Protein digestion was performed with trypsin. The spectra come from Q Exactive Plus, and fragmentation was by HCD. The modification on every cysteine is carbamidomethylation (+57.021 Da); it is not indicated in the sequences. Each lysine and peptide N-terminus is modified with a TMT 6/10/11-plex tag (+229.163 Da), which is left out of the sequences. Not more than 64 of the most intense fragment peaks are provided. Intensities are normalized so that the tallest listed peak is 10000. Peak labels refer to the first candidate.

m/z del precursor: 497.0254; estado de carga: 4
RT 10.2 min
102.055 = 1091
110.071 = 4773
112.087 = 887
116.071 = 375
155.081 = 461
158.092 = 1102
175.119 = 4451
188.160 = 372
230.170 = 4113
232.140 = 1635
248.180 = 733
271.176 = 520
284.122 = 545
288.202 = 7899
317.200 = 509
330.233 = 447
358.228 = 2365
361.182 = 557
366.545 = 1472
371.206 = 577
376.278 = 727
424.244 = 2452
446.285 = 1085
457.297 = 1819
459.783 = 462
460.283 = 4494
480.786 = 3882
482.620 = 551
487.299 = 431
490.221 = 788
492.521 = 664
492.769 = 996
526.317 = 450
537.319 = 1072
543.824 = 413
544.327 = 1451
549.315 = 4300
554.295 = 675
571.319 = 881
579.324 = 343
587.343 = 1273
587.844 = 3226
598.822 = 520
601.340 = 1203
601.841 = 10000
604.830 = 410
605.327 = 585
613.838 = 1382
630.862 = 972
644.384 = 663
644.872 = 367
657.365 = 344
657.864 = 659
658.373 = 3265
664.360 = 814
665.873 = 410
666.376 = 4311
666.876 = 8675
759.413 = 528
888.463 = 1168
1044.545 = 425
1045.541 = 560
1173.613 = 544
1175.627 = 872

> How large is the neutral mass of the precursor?
It comes to 1984.072 Da, via (m/z − 1.00728) × 4.

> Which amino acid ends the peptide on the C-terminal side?
Arginine (R)

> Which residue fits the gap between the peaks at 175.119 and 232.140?
Measured gap 57.021 versus residue mass 57.021: a match to glycine (G).

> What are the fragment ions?
* 175.119 = y1
* 232.140 = y2
* 361.182 = y3
* 490.221 = y4
* 424.244 = y5(2+)
* 480.786 = y6(2+)
* 549.315 = y7(2+)
* 366.545 = y7(3+)
* 613.838 = y8(2+)
* 664.360 = y9(2+)
* 358.228 = b1
* 457.297 = b2
* 544.327 = b3
* 658.373 = b4
* 759.413 = b5
* 888.463 = b6
* 158.092 = y1-NH3
* 604.830 = y8-H2O(2+)
* 605.327 = y8-NH3(2+)
* 526.317 = b3-H2O
* 330.233 = a1
* 492.521 = parent-H2O(4+)
* 492.769 = parent-NH3(4+)
* 102.055 = Imm-E
* 110.071 = Imm-H
* 112.087 = Imm-R-NH3
* 230.170 = intact tag

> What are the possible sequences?
QVSNTEHLKEEGR, high

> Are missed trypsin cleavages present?
1 missed: after K9.

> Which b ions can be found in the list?
b1, b2, b3, b4, b5 and b6.

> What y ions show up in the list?
y1, y2, y3, y4, y5, y6, y7, y8 and y9.